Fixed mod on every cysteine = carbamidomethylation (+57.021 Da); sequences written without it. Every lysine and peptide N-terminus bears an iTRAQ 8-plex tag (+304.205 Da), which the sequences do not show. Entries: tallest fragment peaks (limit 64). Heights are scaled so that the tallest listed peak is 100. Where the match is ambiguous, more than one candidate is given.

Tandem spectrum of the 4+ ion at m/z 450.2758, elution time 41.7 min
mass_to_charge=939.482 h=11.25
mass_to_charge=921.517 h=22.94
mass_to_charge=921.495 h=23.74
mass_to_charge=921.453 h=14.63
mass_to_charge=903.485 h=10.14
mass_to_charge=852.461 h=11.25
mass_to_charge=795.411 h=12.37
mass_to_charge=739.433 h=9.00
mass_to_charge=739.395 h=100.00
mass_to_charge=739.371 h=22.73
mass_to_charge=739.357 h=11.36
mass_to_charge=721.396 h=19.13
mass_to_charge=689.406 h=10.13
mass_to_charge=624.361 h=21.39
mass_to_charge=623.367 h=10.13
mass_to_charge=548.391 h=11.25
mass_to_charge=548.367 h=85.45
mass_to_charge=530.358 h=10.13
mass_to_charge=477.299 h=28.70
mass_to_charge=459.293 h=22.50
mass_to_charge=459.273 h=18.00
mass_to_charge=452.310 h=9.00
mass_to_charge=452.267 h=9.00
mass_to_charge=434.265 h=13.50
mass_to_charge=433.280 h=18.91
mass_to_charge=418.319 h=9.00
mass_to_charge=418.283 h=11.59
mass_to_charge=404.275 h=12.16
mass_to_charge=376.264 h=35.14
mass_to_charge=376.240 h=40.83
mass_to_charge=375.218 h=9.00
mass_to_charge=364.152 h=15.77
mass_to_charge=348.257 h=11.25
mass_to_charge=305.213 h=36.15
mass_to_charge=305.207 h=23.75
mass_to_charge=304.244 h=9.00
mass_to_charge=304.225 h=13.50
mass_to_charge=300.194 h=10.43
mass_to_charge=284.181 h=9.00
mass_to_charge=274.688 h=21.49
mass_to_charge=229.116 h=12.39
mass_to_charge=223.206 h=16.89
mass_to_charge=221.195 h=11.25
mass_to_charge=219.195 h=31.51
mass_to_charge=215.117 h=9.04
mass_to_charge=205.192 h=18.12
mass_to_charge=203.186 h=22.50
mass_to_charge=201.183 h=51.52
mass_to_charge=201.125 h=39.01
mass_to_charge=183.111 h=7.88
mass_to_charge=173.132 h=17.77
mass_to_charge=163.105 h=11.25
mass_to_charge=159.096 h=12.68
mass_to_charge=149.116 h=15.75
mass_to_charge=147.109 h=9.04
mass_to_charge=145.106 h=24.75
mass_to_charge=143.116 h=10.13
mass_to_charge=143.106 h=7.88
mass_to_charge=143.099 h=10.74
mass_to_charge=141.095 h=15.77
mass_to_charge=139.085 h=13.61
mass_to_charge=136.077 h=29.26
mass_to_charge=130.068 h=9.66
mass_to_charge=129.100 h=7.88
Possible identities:
  ATFDISLVVPK 99%
Modified residues: only the fixed ones | Elemental formula: C70[13C]14H140N18[15N]2O22 | Calculated mass: 1797.0861 Da | Precursor error: -6.7 ppm | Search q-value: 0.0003 | Source protein: Aminopeptidase (NPEPPS, A0ABI7XWW4) | Location: 198-208 | Observed mass: 1797.074 Da | Order not fixed by the main ion series: A1-T2, S6-V9, P10-K11
Annotated peaks:
mass_to_charge=939.482 h=11.25 id=?
mass_to_charge=921.517 h=22.94 id=?
mass_to_charge=921.495 h=23.74 id=b6-H2O
mass_to_charge=921.453 h=14.63 id=?
mass_to_charge=903.485 h=10.14 id=?
mass_to_charge=852.461 h=11.25 id=b5
mass_to_charge=795.411 h=12.37 id=?
mass_to_charge=739.433 h=9.00 id=?
mass_to_charge=739.395 h=100.00 id=b4
mass_to_charge=739.371 h=22.73 id=?
mass_to_charge=739.357 h=11.36 id=?
mass_to_charge=721.396 h=19.13 id=b4-H2O
mass_to_charge=689.406 h=10.13 id=?
mass_to_charge=624.361 h=21.39 id=b3
mass_to_charge=623.367 h=10.13 id=?
mass_to_charge=548.391 h=11.25 id=?
mass_to_charge=548.367 h=85.45 id=y2
mass_to_charge=530.358 h=10.13 id=y7++
mass_to_charge=477.299 h=28.70 id=b2
mass_to_charge=459.293 h=22.50 id=b2-H2O
mass_to_charge=459.273 h=18.00 id=?
mass_to_charge=452.310 h=9.00 id=?
mass_to_charge=452.267 h=9.00 id=?
mass_to_charge=434.265 h=13.50 id=?
mass_to_charge=433.280 h=18.91 id=?
mass_to_charge=418.319 h=9.00 id=?
mass_to_charge=418.283 h=11.59 id=?
mass_to_charge=404.275 h=12.16 id=?
mass_to_charge=376.264 h=35.14 id=?
mass_to_charge=376.240 h=40.83 id=?
mass_to_charge=375.218 h=9.00 id=?
mass_to_charge=364.152 h=15.77 id=?
mass_to_charge=348.257 h=11.25 id=a1
mass_to_charge=305.213 h=36.15 id=cleaved tag
mass_to_charge=305.207 h=23.75 id=?
mass_to_charge=304.244 h=9.00 id=?
mass_to_charge=304.225 h=13.50 id=?
mass_to_charge=300.194 h=10.43 id=?
mass_to_charge=284.181 h=9.00 id=?
mass_to_charge=274.688 h=21.49 id=y2++
mass_to_charge=229.116 h=12.39 id=?
mass_to_charge=223.206 h=16.89 id=?
mass_to_charge=221.195 h=11.25 id=?
mass_to_charge=219.195 h=31.51 id=?
mass_to_charge=215.117 h=9.04 id=?
mass_to_charge=205.192 h=18.12 id=?
mass_to_charge=203.186 h=22.50 id=?
mass_to_charge=201.183 h=51.52 id=?
mass_to_charge=201.125 h=39.01 id=?
mass_to_charge=183.111 h=7.88 id=?
mass_to_charge=173.132 h=17.77 id=?
mass_to_charge=163.105 h=11.25 id=?
mass_to_charge=159.096 h=12.68 id=?
mass_to_charge=149.116 h=15.75 id=?
mass_to_charge=147.109 h=9.04 id=?
mass_to_charge=145.106 h=24.75 id=?
mass_to_charge=143.116 h=10.13 id=?
mass_to_charge=143.106 h=7.88 id=?
mass_to_charge=143.099 h=10.74 id=?
mass_to_charge=141.095 h=15.77 id=?
mass_to_charge=139.085 h=13.61 id=?
mass_to_charge=136.077 h=29.26 id=?
mass_to_charge=130.068 h=9.66 id=?
mass_to_charge=129.100 h=7.88 id=?

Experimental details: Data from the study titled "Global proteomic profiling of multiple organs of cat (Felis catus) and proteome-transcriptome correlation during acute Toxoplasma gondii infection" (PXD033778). This sample is of Felis catus origin. Recorded for this sample: time: 7 days post-infection. The digest was prepared with trypsin. Spectra were acquired on TripleTOF 5600.